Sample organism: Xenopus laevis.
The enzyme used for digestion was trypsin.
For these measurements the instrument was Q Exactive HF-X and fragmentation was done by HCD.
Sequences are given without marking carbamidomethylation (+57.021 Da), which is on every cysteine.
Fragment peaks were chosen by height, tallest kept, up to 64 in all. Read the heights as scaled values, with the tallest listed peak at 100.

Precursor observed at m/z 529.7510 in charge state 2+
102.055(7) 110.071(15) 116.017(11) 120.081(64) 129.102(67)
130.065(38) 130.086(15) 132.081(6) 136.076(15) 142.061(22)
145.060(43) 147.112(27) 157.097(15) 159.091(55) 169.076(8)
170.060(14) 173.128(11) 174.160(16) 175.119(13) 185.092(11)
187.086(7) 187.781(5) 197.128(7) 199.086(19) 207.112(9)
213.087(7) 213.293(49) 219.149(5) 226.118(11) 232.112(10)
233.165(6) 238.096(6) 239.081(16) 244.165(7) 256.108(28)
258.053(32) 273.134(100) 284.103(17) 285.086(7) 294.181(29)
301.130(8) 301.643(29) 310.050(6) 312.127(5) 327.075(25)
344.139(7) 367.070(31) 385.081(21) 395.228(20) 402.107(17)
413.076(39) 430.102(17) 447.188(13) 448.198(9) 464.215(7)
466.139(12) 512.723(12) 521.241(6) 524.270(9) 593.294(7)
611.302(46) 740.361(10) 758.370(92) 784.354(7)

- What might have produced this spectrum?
  NWFSETFK (confidence 99%)

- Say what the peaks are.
  y(1) (147.112); y(2) (294.181); y(3) (395.228); y(4) (524.270); y(5) (611.302); y(6) (758.370); b(2) (301.130); b(3) (448.198); y(1)-H2O (129.102); y(1)-NH3 (130.086); y(5)-H2O (593.294); y(6)-H2O (740.361); y(7)-NH3²⁺ (464.215); b(2)-NH3 (284.103); a(2) (273.134); p-NH3²⁺ (521.241); imm E (102.055); imm F (120.081); imm W (159.091)

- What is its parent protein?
  Apolipoprotein C-I (apoc1.L, A0A1L8FN76), residues 72 to 79; it is shared, with other genes numbering 1.

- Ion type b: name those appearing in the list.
  b2 and b3.

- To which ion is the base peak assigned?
  The peak at m/z 273.134 is the ion a(2), which here means the first 2 residues (NW), charge 1+, minus CO.